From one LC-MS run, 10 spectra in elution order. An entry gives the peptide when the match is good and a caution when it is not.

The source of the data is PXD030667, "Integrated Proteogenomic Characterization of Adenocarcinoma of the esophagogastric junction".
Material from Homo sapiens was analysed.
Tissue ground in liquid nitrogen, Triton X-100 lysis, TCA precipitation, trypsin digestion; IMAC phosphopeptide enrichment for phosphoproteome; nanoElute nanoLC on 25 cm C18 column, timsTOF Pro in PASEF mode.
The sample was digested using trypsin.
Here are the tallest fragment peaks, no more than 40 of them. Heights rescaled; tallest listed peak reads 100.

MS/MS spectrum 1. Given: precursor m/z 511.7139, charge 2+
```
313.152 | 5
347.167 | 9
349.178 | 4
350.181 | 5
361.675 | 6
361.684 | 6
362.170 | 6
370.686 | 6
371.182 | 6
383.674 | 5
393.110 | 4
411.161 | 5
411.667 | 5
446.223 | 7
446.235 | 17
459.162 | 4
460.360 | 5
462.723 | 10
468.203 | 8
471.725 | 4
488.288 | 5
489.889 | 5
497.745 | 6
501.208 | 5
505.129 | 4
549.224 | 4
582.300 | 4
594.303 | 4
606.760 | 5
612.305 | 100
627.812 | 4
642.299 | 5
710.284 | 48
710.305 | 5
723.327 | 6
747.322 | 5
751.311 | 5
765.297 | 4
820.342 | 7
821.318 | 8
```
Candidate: SPQPS[Phospho]PSSR
Match probability: 99%
Modifications: phosphorylation on S5
Monoisotopic mass: 1021.4230 Da
Precursor error: -9.5 ppm
Matched intensity: 59%
Order not shown by the fragments: P2-Q3, P4-S5, S7-R9
Annotation: 313.152 = b3; 349.178 = y3; 370.686 = y7-H3PO4^2; 411.161 = y7-NH3^2; 446.235 = y4; 462.723 = precursor-H3PO4^2; 468.203 = y8^2; 612.305 = y6-H3PO4; 710.284 = y6; 820.342 = y7-H2O; 821.318 = y7-NH3

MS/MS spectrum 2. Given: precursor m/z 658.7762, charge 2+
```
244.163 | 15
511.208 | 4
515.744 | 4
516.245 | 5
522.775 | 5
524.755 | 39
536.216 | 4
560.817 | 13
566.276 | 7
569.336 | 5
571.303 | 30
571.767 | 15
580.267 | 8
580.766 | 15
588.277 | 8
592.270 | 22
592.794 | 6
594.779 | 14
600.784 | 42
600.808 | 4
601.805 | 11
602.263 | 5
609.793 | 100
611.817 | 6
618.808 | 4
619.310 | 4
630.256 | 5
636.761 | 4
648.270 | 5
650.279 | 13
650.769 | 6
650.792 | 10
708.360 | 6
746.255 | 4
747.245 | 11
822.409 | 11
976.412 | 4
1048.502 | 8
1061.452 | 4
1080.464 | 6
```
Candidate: ST[Phospho]PENHPETPK
Match probability: 85%
Next best: S[Phospho]TPENHPETPK [15%]
The site of the modification is ambiguous.
Modifications: phosphorylation on T2
Monoisotopic mass: 1315.5446 Da
Precursor error: -5.1 ppm
Matched intensity: 51%
Order not shown by the fragments: S1-T2, P3-E4, P7-T9, P10-K11
Annotation (top candidate): 244.163 = y2; 511.208 = b5-H3PO4; 515.744 = y9-H2O^2; 516.245 = y9-NH3^2; 524.755 = y9^2; 566.276 = y10-H3PO4^2; 571.303 = y5; 609.793 = precursor-H3PO4^2; 648.270 = b6-H3PO4; 650.279 = precursor-NH3^2; 708.360 = y6; 746.255 = b6; 822.409 = y7; 1048.502 = y9

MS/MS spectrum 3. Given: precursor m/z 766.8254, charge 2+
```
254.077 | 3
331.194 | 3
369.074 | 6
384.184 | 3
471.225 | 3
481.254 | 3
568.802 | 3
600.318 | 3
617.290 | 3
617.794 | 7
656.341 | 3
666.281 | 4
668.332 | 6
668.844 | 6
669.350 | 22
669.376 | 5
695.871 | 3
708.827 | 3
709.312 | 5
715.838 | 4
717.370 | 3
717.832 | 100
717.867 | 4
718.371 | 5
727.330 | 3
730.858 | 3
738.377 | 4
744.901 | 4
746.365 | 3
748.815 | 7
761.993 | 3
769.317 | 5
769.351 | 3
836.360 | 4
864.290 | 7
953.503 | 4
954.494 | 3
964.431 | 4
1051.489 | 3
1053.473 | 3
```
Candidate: SNS[Phospho]ISKS[Phospho]PGPSSPK
Match probability: 95%
Modifications: phosphorylation on S3 and phosphorylation on S7
Monoisotopic mass: 1531.6321 Da
Precursor error: +2.7 ppm
Matched intensity: 63%
Order not shown by the fragments: S1-N2, P8-S11, S12-K14
Annotation: 331.194 = y3; 369.074 = b3; 384.184 = b4-H3PO4; 471.225 = b5-H3PO4; 617.290 = y12-H3PO4^2; 666.281 = y12^2; 669.350 = y7; 717.832 = precursor-H3PO4^2; 738.377 = y8-H3PO4; 836.360 = y8; 864.290 = b7; 953.503 = y10-H3PO4; 964.431 = y9; 1051.489 = y10

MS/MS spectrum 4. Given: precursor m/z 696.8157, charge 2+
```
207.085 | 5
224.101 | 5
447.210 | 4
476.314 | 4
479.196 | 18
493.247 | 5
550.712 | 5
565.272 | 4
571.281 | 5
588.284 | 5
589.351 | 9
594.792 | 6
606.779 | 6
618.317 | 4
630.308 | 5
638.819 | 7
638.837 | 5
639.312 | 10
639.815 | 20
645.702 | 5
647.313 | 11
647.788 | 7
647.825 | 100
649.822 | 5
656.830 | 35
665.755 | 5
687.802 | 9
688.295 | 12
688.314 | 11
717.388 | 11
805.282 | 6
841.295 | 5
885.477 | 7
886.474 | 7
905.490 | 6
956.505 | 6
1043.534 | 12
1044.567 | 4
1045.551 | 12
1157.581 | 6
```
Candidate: HNSAS[Phospho]VENVSLR
Match probability: 90%
Next best: HNS[Phospho]ASVENVSLR [5%]
The site of the modification is ambiguous.
Modifications: phosphorylation on S5
Monoisotopic mass: 1391.6195 Da
Precursor error: -1.9 ppm
Matched intensity: 47%
Order not shown by the fragments: H1-V6, N8-R12
Annotation (top candidate): 479.196 = b5-H3PO4; 647.825 = precursor-H3PO4^2; 687.802 = precursor-H2O^2; 688.295 = precursor-NH3^2; 717.388 = y6; 805.282 = b7; 885.477 = y8-H3PO4; 886.474 = y8-H3PO4+i; 956.505 = y9-H3PO4; 1043.534 = y10-H3PO4; 1157.581 = y11-H3PO4

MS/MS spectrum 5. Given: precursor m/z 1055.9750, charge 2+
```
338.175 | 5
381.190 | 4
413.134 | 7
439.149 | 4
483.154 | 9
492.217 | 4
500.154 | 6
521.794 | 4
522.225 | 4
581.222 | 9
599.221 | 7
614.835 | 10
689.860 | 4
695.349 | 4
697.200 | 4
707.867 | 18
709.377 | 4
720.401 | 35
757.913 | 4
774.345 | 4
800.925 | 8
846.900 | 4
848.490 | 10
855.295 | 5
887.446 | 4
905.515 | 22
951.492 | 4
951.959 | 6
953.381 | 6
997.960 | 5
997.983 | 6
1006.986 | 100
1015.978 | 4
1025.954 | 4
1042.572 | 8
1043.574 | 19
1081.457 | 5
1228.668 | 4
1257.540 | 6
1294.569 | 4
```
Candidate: [Acetyl]-S[Phospho]EGDSVGESVHGKPSVVYR
Match probability: 85%
Next best: [Acetyl]-SEGDS[Phospho]VGESVHGKPSVVYR [5%]
The site of the modification is ambiguous.
Modifications: acetylation on the N-terminus and phosphorylation on S1
Monoisotopic mass: 2109.9368 Da
Precursor error: -0.7 ppm
Matched intensity: 65%
Order not shown by the fragments: S1-D4, S5-V6, G7-E8, S9-V10, P14-V17, Y18-R19
Annotation (top candidate): 338.175 = y2; 413.134 = b4-H3PO4; 500.154 = b5-H3PO4; 521.794 = y9^2; 599.221 = b6-H3PO4; 614.835 = y11^2; 697.200 = b6; 707.867 = y13^2; 720.401 = y6; 800.925 = y15^2; 848.490 = y7; 905.515 = y8; 1006.986 = precursor-H3PO4^2; 1042.572 = y9; 1228.668 = y11

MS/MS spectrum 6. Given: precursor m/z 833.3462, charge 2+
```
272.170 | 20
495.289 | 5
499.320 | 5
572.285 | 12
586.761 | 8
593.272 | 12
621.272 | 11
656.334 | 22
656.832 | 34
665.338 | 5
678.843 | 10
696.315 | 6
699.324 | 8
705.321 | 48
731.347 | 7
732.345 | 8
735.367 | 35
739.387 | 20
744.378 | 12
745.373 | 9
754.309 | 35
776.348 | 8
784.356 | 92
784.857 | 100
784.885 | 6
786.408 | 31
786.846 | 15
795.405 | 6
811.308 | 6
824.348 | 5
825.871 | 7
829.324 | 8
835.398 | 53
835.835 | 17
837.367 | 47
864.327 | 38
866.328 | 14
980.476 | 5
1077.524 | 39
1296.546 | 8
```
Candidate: SAPAS[Phospho]PTHPGLMS[Phospho]PR
Match probability: 80%
Next best: SAPASPT[Phospho]HPGLMS[Phospho]PR [10%]
The site of the modification is ambiguous.
Annotation (top candidate): 272.170 = y2; 586.761 = y10^2; 621.272 = y11-H3PO4^2; 705.321 = y13-H3PO4^2; 731.347 = b8-H3PO4; 739.387 = y7-H3PO4; 754.309 = y13^2; 784.356 = precursor-H3PO4^2; 784.857 = precursor-H3PO4^2+i; 811.308 = b8-H2O; 824.348 = precursor-H2O^2; 829.324 = b8; 837.367 = y7; 1296.546 = b13-H3PO4

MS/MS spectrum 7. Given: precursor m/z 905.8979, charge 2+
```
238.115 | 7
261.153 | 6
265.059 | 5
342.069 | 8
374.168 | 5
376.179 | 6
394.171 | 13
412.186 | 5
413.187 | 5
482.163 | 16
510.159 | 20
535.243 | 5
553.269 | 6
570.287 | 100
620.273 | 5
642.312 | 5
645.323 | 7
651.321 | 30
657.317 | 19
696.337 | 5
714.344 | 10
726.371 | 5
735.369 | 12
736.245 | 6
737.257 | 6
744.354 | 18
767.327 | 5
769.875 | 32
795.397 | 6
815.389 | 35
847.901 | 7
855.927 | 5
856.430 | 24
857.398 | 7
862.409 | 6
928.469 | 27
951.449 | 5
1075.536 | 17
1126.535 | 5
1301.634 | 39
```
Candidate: SSS[Phospho]PAPEFLASSPPDNK
Match probability: 95%
Modifications: phosphorylation on S3
Monoisotopic mass: 1809.7822 Da
Precursor error: -0.5 ppm
Matched intensity: 75%
Order not shown by the fragments: S1-S3, P4-A5, P6-E7, N16-K17
Annotation: 261.153 = y2; 265.059 = internal S[Phospho]P; 342.069 = b3; 374.168 = internal PEF; 376.179 = y3; 412.186 = b5-H3PO4; 482.163 = a5; 510.159 = b5; 570.287 = y5; 642.312 = y12-H2O^2; 645.323 = internal PEFLAS; 651.321 = y12^2; 657.317 = y6; 735.369 = y14^2; 736.245 = b7; 744.354 = y7; 769.875 = y15-H3PO4^2; 815.389 = y8; 928.469 = y9; 1075.536 = y10; 1301.634 = y12

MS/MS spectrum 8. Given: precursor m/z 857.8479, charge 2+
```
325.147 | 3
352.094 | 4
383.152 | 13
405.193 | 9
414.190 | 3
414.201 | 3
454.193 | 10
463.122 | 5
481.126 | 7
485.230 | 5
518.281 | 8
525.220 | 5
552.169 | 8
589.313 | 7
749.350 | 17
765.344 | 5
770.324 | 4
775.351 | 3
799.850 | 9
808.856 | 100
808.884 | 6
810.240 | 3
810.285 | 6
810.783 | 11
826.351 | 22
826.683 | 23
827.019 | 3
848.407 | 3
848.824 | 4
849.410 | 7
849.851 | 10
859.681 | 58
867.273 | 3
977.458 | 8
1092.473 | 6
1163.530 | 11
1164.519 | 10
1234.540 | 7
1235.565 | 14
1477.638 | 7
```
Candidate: S[Phospho]PSEAADEVC[Carbamidomethyl]ALEEK
Match probability: 75%
Next best: SPS[Phospho]EAADEVC[Carbamidomethyl]ALEEK [25%]
The site of the modification is ambiguous.
Annotation (top candidate): 352.094 = b3; 383.152 = b4-H3PO4; 405.193 = y3; 454.193 = b5-H3PO4; 463.122 = b4-H2O; 481.126 = b4; 518.281 = y4; 525.220 = b6-H3PO4; 552.169 = b5; 589.313 = y5; 749.350 = y6; 765.344 = y14-H2O^2; 808.856 = precursor-H3PO4^2; 848.407 = y7; 867.273 = b8; 977.458 = y8; 1092.473 = y9; 1163.530 = y10; 1234.540 = y11

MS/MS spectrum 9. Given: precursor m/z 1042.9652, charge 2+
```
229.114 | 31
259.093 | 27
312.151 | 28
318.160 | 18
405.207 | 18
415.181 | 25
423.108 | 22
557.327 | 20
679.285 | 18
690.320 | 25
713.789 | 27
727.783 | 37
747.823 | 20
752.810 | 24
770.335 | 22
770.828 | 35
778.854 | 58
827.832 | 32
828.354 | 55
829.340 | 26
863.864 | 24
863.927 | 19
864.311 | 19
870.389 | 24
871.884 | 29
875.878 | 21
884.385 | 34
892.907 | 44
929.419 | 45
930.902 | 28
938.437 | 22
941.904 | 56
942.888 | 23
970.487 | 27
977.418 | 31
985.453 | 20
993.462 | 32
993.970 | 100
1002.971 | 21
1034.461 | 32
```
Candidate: VETVKS[Phospho]DNKDDDIDIDAI
Match probability: 85%
Modifications: phosphorylation on S6
Monoisotopic mass: 2083.9198 Da
Precursor error: -1.9 ppm
Matched intensity: 48%
Order not shown by the fragments: V1-E2, T3-K5, S6-D12
Annotation: 229.114 = b2; 312.151 = b3-H2O; 318.160 = y3; 415.181 = internal DIDA; 557.327 = b5; 713.789 = b12^2; 770.335 = b13^2; 778.854 = b14-H3PO4^2; 827.832 = b14^2; 875.878 = b15-NH3^2; 884.385 = b15^2; 892.907 = b16-H3PO4^2; 941.904 = b16^2; 977.418 = b17^2; 993.970 = precursor-H3PO4^2; 1034.461 = precursor-NH3^2

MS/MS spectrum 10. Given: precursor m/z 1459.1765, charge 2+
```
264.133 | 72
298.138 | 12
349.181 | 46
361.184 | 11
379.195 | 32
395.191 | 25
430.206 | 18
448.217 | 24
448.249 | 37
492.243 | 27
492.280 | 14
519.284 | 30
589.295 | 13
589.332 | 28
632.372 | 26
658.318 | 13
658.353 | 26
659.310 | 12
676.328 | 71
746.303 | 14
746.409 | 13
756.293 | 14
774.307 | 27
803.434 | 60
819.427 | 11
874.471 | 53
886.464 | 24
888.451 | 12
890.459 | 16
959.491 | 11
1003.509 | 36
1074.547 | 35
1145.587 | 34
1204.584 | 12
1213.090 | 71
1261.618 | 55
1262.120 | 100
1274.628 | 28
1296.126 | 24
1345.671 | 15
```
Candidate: LDS[Phospho]PPPSPITEASEAAEAAEAGNLAVSSR
Match probability: 95%
Modifications: phosphorylation on S3
Monoisotopic mass: 2916.3390 Da
Precursor error: -0.2 ppm
Matched intensity: 80%
Order not shown by the fragments: L1-S3, P5-S7, P8-A15, S27-R29
Annotation: 298.138 = b3-H3PO4; 349.181 = y3; 379.195 = internal PPPS; 395.191 = b4-H3PO4; 448.249 = y4; 492.243 = b5-H3PO4; 492.280 = internal PPSPI; 519.284 = y5; 589.295 = b6-H3PO4; 589.332 = internal PPPSPI; 632.372 = y6; 676.328 = b7-H3PO4; 746.409 = y7; 756.293 = b7-H2O; 774.307 = b7; 803.434 = y8; 874.471 = y9; 886.464 = b9-H3PO4; 1003.509 = y10; 1074.547 = y11; 1145.587 = y12; 1204.584 = y25-NH3^2; 1213.090 = y25^2; 1261.618 = y26^2; 1262.120 = y26^2+i; 1274.628 = y13; 1296.126 = y27-H3PO4^2; 1345.671 = y14